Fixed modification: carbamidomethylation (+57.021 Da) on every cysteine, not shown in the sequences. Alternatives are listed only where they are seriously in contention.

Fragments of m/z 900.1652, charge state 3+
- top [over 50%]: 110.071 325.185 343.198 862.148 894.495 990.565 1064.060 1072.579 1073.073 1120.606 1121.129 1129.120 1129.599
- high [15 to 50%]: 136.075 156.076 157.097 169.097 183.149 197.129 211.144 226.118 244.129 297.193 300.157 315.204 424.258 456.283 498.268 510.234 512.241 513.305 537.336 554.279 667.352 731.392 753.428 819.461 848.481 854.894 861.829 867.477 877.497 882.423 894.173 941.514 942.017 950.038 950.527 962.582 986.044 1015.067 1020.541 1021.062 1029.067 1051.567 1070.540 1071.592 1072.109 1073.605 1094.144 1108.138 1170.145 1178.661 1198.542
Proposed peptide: VGSVVLSSAPALRPRLGPCLRPPPSD [90%]
Molecular formula: C118H200N36O34S | Calculated monoisotopic mass: 2697.4748 Da | Error: -0.4 ppm | Explained intensity: 46% | Precursor neutral mass: 2697.474 Da | Residues the ladder does not order: V1-G2, S8-A9, P10-R13, P14-R21, P22-D26
Annotation:
157.097 b2
226.118 b3-H2O
244.129 b3
315.204 a4
325.185 b4-H2O
343.198 b4
424.258 b5-H2O
512.241 y5
537.336 b6-H2O
731.392 y13^2
894.173 prec-H2O^3
894.495 prec-NH3^3
941.514 y17-NH3^2
942.017 y17-NH3^2 M+1
950.038 y17^2
950.527 b11-H2O
1020.541 y19-NH3^2
1029.067 y19^2
1064.060 y20-NH3^2
1072.579 y20^2
1073.073 y20^2 M+1
1094.144 b21^2
1120.606 y21-NH3^2
1129.120 y21^2
1170.145 y22-NH3^2
1178.661 y22^2

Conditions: Conditions of this sample: run type: standard. Ion dissociation was performed by HCD. The sample consists of synthetic peptides.